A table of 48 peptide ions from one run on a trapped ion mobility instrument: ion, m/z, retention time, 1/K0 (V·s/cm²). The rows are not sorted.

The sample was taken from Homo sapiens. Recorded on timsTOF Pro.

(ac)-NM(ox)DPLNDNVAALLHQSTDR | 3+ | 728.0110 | 57.4 min | 0.972
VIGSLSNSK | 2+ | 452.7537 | 21.3 min | 0.787
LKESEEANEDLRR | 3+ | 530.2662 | 20.4 min | 0.812
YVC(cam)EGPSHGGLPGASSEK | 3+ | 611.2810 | 30.3 min | 0.842
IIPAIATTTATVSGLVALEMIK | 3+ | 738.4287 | 107.5 min | 1.006
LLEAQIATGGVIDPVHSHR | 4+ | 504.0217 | 54.6 min | 0.804
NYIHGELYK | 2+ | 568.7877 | 29.5 min | 0.919
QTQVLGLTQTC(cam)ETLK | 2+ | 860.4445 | 54.2 min | 1.079
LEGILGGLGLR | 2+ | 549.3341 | 75.6 min | 0.902
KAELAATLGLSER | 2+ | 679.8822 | 44.9 min | 0.999
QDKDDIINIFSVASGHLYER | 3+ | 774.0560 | 80.6 min | 1.045
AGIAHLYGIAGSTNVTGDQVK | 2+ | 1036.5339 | 53.3 min | 1.207
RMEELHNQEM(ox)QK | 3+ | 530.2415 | 9.8 min | 0.808
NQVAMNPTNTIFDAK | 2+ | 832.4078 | 57.9 min | 1.065
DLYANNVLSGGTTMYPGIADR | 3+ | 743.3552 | 77.0 min | 0.944
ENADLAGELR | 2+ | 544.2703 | 38.2 min | 0.862
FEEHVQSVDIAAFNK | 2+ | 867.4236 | 54.2 min | 1.089
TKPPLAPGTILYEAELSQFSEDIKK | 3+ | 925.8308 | 81.6 min | 1.060
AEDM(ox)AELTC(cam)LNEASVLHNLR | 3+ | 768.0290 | 67.4 min | 1.012
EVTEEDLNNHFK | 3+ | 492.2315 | 35.2 min | 0.800
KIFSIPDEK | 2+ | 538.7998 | 40.0 min | 0.888
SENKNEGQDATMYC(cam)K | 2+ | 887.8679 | 18.8 min | 1.058
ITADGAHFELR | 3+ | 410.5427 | 41.1 min | 0.782
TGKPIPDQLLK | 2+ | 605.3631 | 39.8 min | 0.918
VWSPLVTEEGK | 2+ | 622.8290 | 53.6 min | 0.933
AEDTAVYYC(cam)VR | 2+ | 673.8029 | 40.9 min | 0.946
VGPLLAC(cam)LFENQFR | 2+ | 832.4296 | 95.6 min | 1.053
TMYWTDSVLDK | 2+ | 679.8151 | 62.7 min | 0.965
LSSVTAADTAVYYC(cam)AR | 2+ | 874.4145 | 52.0 min | 1.099
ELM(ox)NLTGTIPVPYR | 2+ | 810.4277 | 69.3 min | 1.062
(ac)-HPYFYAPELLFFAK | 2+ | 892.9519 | 101.5 min | 1.107
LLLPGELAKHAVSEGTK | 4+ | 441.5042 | 51.8 min | 0.835
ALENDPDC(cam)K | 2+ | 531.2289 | 16.1 min | 0.840
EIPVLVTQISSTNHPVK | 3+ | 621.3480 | 58.5 min | 0.880
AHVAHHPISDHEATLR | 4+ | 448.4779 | 16.3 min | 0.817
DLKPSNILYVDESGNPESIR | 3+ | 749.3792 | 65.8 min | 0.987
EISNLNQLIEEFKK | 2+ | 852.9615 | 77.3 min | 1.105
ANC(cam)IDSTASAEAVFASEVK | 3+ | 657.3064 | 66.8 min | 0.949
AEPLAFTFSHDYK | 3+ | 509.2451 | 55.8 min | 0.848
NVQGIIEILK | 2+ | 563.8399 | 70.8 min | 0.893
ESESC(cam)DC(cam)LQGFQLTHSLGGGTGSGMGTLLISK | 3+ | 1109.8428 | 80.9 min | 1.104
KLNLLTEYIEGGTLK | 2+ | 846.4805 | 71.2 min | 1.121
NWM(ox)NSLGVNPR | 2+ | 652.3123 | 45.8 min | 0.947
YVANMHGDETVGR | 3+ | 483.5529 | 26.0 min | 0.784
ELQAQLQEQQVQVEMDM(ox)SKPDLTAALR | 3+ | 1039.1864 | 71.7 min | 1.109
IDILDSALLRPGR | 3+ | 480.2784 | 70.9 min | 0.837
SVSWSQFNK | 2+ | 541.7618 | 41.9 min | 0.848
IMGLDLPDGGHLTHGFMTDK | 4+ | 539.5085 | 72.0 min | 0.832